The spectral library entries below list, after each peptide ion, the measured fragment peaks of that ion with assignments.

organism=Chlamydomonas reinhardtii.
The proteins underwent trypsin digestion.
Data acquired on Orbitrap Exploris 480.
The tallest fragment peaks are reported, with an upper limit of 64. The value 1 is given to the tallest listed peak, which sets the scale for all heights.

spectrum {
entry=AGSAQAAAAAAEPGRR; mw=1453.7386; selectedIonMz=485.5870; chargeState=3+
   Ion m/z     height annotation
   155.082      0.060
   159.077      0.053
   159.092      0.105
   170.061      0.076
   175.120      0.356         y1
   178.054      0.110
   187.087      0.322
   191.085      0.158
   198.087      0.167     b3-H2O
   200.103      0.115
   210.026      0.089
   214.119      0.062 AAA internal
   216.098      0.117         b3
   219.080      0.199
   223.108      0.057
   226.119      0.061
   230.129      0.289
   235.120      0.056
   243.151      0.071       y4++
   244.094      0.091
   255.077      0.068
   258.125      0.207
   258.145      0.057
   269.124      0.090     b4-H2O
   269.641      0.135
   271.141      0.055 AQA internal
   275.951      0.092
   276.156      0.064
   290.117      0.104
   304.162      0.104
   307.930      0.069
   324.664      0.059
   325.155      0.080
   340.186      0.063
   345.214      0.113
   371.240      0.123
   405.159      0.067
   414.229      0.065       y8++
   416.161      0.076
   441.220      0.125
   446.207      0.069
   446.700      0.126
   449.747      0.113       y9++
   468.872      0.072
   520.784      0.490      y11++
   526.249      0.057
   538.274      1.000
   575.808      0.059  y12-H2O++
   576.301      0.204  y12-NH3++
   584.814      0.298      y12++
   598.304      0.058
   620.332      0.134      y13++
   626.298      0.133
   648.324      0.056
   649.307      0.112
   663.848      0.112      y14++
   666.333      0.416
   692.361      0.096      y15++
   764.334      0.054
   781.359      0.491
   857.485      0.081
   892.393      0.099
   909.417      0.168
   980.457      0.139
}
Probability correct: 99%

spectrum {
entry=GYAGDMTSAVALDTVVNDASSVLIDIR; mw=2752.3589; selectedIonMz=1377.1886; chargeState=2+
   Ion m/z     height annotation
   288.203      1.000         y2
   292.130      0.041         b3
   357.194      0.046
   403.230      0.352         y3
   418.173      0.042
   446.169      0.067     b5-H2O
   464.179      0.072         b5
   476.183      0.043
   516.314      0.137         y4
   519.220      0.042
   595.222      0.069         b6
   621.326      0.217
   629.399      0.271         y5
   678.257      0.064     b7-H2O
   696.270      0.081         b7
   728.468      0.071         y6
   733.321      0.080
   765.289      0.040     b8-H2O
   777.424      0.095
   783.304      0.054         b8
   815.498      0.089         y7
   818.319      0.049
   819.314      0.051
   826.342      0.038         a9
   836.325      0.111     b9-H2O
   854.332      0.111         b9
   894.425      0.061
   902.533      0.121         y8
   935.394      0.127    b10-H2O
   953.402      0.161        b10
   973.568      0.315         y9
  1006.425      0.085    b11-H2O
  1006.954      0.055
  1007.441      0.055
  1024.442      0.095        b11
  1064.531      0.057
  1088.592      0.110        y10
  1119.516      0.042    b12-H2O
  1137.532      0.067        b12
  1202.640      0.335        y11
  1222.602      0.041
  1252.552      0.038        b13
  1301.710      0.458        y12
  1400.775      0.157        y13
  1501.824      0.291        y14
  1502.827      0.300 y14 isotope
  1616.854      0.437        y15
  1617.857      0.486 y15 isotope
  1712.933      0.038
  1729.938      0.329        y16
  1730.939      0.401 y16 isotope
  1782.959      0.037    y17-H2O
  1783.957      0.064    y17-NH3
  1784.983      0.036
  1800.971      0.655        y17
  1801.976      0.808 y17 isotope
  1900.038      0.245        y18
  1971.101      0.097
  1972.078      0.154
  2012.910      0.050
  2013.880      0.048
  2058.116      0.117        y20
  2059.114      0.233 y20 isotope
  2159.162      0.068        y21
}
Probability correct: 99%

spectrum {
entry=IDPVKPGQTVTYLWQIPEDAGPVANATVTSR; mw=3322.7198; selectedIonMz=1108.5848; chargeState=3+
   Ion m/z     height annotation
   283.140      0.026 PGQ internal
   298.119      0.034
   300.171      0.032 LW internal
   312.156      0.022 DPV internal
   315.146      0.085 WQ internal
   325.224      0.068 PVK internal
   326.172      0.025         b3
   342.130      0.084 PED internal
   363.199      0.041         y3
   397.245      0.022         a4
   413.168      0.040 PEDA internal
   425.241      0.036         b4
   428.230      0.048 LWQ internal
   440.251      0.022 DPVK internal
   445.758      0.026
   462.268      0.021         y4
   470.188      0.024 PEDAG internal
   483.257      0.025 PGQTV internal
   508.280      0.022      y10++
   563.316      0.031         y5
   566.295      0.021
   607.356      0.022 PVKPGQ internal
   634.351      0.032         y6
   641.346      0.029  b12-H2O++
   650.349      0.031      b12++
   706.894      0.020      b13++
   742.872      0.257      y15++
   747.371      0.026
   748.395      0.068         y7
   749.906      0.033
   799.415      0.037      y16++
   799.931      0.046      b14++
   807.468      0.022
   819.435      0.092         y8
   860.454      0.050
   863.961      0.051      b15++
   920.510      0.027      b16++
   988.550      0.028
  1015.555      0.152        y10
  1035.588      0.032        b10
  1046.533      0.029
  1071.588      0.032
  1072.577      0.204        y11
  1118.624      0.030    b11-H2O
  1136.633      0.024        b11
  1143.615      0.180        y12
  1174.597      0.057
  1184.670      0.050
  1258.640      0.087        y13
  1287.673      0.035
  1299.696      0.056        b12
  1370.738      0.023
  1387.682      0.045        y14
  1412.781      0.102        b13
  1415.776      0.021
  1466.727      0.023    y15-H2O
  1467.719      0.035    y15-NH3
  1484.736      1.000        y15
  1498.797      0.024
  1597.824      0.082        y16
  1611.883      0.036
  1725.887      0.033        y17
  1726.911      0.059        b15
  1840.005      0.066        b16
}
Probability correct: 99%

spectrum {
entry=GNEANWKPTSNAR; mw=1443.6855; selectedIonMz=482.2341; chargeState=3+
   Ion m/z     height annotation
   155.046      0.047     b2-NH3
   158.057      1.000
   159.092      0.079     imm(W)
   169.061      0.040
   172.072      0.053         b2
   175.120      0.076         y1
   186.088      0.024
   187.072      0.017
   204.135      0.017
   210.026      0.016
   216.116      0.016
   229.937      0.020
   242.630      0.030
   248.162      0.016
   253.119      0.018
   256.094      0.027
   261.973      0.046
   266.078      0.015
   271.130      0.034
   273.135      0.039
   275.172      0.017
   284.088      0.156     b3-NH3
   285.171      0.025
   288.135      0.016
   290.146      0.047
   293.154      0.123
   298.156      0.038
   302.099      0.699
   302.196      0.027
   304.680      0.019
   307.152      0.034
   309.119      0.025
   315.182      0.020
   315.665      0.034
   320.109      0.261
   323.169      0.018       y6++
   327.130      0.020
   346.209      0.016
   347.946      0.019
   387.218      0.026       y7++
   447.233      0.042         y4
   464.152      0.017
   464.256      0.022
   473.224      0.022
   484.250      0.029
   537.279      0.019       y9++
   547.255      0.026
   548.285      0.035         y5
   560.316      0.014
   572.797      0.018      y10++
   585.300      0.087
   602.329      0.040
   627.322      0.017     y6-H2O
   628.316      0.020
   630.322      0.119
   637.322      0.020      y11++
   645.332      0.418         y6
   658.317      0.020
   773.428      0.048         y7
   777.387      0.022
   782.385      0.016
   783.389      0.019
   834.410      0.022
   959.509      0.014         y8
}
Probability correct: 99%